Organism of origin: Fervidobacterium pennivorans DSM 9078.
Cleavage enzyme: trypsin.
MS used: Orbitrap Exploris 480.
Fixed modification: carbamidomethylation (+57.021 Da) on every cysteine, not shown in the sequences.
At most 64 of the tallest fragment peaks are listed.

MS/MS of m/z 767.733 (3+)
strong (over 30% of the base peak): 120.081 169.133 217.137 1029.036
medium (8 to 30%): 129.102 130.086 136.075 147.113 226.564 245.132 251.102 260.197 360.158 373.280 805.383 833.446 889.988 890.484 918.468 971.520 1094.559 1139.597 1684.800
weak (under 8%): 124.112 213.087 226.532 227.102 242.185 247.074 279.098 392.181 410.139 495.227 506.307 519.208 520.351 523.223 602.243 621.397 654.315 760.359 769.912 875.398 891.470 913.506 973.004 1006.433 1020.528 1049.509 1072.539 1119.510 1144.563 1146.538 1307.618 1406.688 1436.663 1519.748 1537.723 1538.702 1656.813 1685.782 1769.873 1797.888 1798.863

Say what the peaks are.
imm(F) at 120.081, y1-H2O at 129.102, y1-NH3 at 130.086, imm(Y) at 136.075, y1 at 147.113, a2 at 217.137, internal PE at 227.102, y2-H2O at 242.185, b2 at 245.132, internal MD at 247.074, internal DY-CO at 251.102, y2 at 260.197, internal DY at 279.098, b3 at 360.158, y3 at 373.280, internal DYL at 392.181, internal MDY at 410.139, a4 at 495.227, internal PEYE at 519.208, y4 at 520.351, b4 at 523.223, y5 at 621.397, y13²⁺ at 833.446, b7-H2O at 875.398, y14²⁺ at 889.988, y14²⁺ iso1 at 890.484, y7 at 913.506, y15²⁺ at 971.520, y16-NH3²⁺ at 1020.528, y16²⁺ at 1029.036, b8 at 1049.509, y17²⁺ at 1094.559, y9 at 1139.597

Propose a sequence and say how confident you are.
LMDYLEQRLPEYETFILK
Certainty: high
Not ruled out: n/a

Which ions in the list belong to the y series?
y1, y2, y3, y4, y5, y7, y9, y13, y14, y15, y16 and y17.

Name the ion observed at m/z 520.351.
At m/z 520.351 the ion is y4, which denotes the last 4 residues (FILK), charge 1+.

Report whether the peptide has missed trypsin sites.
Missed after R8; count 1.